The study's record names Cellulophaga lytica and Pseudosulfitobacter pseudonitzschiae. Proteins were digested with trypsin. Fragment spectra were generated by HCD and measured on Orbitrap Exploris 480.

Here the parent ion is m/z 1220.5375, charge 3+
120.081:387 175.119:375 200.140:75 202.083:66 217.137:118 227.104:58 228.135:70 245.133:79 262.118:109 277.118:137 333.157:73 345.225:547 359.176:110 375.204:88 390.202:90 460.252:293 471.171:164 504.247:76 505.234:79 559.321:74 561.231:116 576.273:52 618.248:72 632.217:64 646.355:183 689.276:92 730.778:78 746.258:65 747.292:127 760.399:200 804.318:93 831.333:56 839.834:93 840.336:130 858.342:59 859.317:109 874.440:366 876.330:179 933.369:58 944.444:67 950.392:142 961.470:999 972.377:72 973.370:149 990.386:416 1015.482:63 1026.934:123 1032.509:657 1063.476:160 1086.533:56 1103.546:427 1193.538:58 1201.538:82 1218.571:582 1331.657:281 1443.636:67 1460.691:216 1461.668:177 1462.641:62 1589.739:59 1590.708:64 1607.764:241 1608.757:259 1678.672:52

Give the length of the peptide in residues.
Its length is 33 residues.

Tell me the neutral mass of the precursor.
The m/z less the proton mass (1.00728), all multiplied by 3, is 3658.591 Da.

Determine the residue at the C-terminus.
Arginine, written R.

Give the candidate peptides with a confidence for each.
MINSDGEENPEEDFAFNIFELDAASNNSVDGIR [very likely]

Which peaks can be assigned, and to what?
[(120.081, "F immonium"), (175.119, "y1"), (200.140, "int(IN-28)"), (202.083, "int(NS)"), (217.137, "a2"), (227.104, "int(PE)"), (228.135, "int(IN)"), (245.133, "b2"), (262.118, "int(FN)"), (277.118, "int(FE)"), (333.157, "int(AFN)"), (345.225, "y3"), (359.176, "b3"), (375.204, "int(FNI)"), (390.202, "int(IFE)"), (460.252, "y4"), (471.171, "int(PEED)"), (504.247, "int(NIFE)"), (505.234, "int(FELD)"), (559.321, "y5"), (561.231, "b5"), (646.355, "y6"), (689.276, "int(PEEDFA)"), (747.292, "b7"), (760.399, "y7"), (859.317, "b8-17"), (874.440, "y8"), (944.444, "y9-17"), (961.470, "y9"), (972.377, "b9-18"), (990.386, "b9"), (1015.482, "y10-17"), (1032.509, "y10"), (1103.546, "y11"), (1201.538, "y12-17"), (1218.571, "y12"), (1331.657, "y13"), (1460.691, "y14"), (1607.764, "y15"), (1608.757, "y15 iso1"), (1678.672, "b15")]

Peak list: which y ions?
y1, y3, y4, y5, y6, y7, y8, y9, y10, y11, y12, y13, y14 and y15.

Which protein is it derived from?
DNA polymerase III subunit gamma/tau (dnaX, F0RIP5, Cellulophaga lytica), residues 62 to 94.